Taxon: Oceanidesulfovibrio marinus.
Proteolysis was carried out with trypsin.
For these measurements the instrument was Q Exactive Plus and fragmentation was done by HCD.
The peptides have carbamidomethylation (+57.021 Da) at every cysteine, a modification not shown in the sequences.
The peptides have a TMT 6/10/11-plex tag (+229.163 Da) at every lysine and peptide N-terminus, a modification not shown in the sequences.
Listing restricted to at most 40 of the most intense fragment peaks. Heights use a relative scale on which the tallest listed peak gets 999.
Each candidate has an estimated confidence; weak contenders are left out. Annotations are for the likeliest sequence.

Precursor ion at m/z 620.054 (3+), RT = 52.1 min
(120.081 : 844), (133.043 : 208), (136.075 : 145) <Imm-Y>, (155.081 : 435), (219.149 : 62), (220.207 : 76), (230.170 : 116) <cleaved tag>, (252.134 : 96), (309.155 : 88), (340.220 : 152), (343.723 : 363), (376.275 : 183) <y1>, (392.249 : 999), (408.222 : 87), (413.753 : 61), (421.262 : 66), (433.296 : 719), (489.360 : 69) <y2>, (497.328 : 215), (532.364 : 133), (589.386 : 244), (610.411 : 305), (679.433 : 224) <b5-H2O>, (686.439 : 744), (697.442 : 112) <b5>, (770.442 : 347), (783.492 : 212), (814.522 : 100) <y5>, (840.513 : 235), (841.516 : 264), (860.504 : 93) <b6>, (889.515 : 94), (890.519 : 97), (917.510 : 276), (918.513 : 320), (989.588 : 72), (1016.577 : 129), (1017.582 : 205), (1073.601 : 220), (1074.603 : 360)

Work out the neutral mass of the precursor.
1857.140 Da, calculated as (m/z − 1.00728) × 3.

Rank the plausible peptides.
VGTPLYIAPEVIK
Probability: 99%

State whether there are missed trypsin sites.
Missed sites: 0.

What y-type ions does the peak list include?
y1, y2 and y5.

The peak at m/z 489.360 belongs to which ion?
The peak at m/z 489.360 is assigned to y2, which represents the last 2 residues (IK), charge 1+.